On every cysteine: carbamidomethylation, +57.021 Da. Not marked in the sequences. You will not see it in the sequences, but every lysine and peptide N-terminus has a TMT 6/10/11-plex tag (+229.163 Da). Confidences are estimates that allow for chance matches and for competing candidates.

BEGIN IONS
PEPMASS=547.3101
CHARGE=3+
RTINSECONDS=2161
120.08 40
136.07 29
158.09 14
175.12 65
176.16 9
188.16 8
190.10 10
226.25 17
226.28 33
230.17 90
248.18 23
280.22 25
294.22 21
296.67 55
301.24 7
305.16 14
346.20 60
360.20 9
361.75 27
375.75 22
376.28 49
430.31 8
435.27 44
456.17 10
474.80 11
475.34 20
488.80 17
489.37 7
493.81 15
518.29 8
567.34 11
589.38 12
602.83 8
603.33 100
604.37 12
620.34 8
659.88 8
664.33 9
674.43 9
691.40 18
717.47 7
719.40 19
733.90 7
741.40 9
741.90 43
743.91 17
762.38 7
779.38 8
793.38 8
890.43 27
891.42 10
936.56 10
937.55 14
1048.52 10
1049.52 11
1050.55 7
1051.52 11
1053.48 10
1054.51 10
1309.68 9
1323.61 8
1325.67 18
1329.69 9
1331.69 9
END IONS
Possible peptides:
  KYPENDLFR - very strong
Modifications: only the fixed ones
Elemental formula: C70[13C]8H120N16[15N]2O20
Monoisotopic mass: 1638.9135 Da
From protein: Lysine-specific demethylase 5A (KDM5A, P29375)
Observed mass: 1638.908 Da
Fragment assignments: [(120.08, "F immonium"), (136.07, "Y immonium"), (158.09, "y1-NH3"), (175.12, "y1"), (230.17, "tag ion"), (294.22, "b1^2"), (305.16, "y2-NH3"), (375.75, "b2^2"), (435.27, "y3"), (488.80, "b4^2"), (603.33, "b6^2"), (659.88, "b7^2"), (664.33, "y5"), (793.38, "y6"), (890.43, "y7"), (1053.48, "y8")]

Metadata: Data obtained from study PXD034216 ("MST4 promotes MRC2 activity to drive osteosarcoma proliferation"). The sample under study is from Homo sapiens. Recorded for this sample: strain: SaOS-2; material: osteosarcoma cells; tmt mix: MST4 overexpression and empty vector control, three replicates each. The digesting enzyme was trypsin. Which instrument and fragmentation? Orbitrap Fusion and HCD.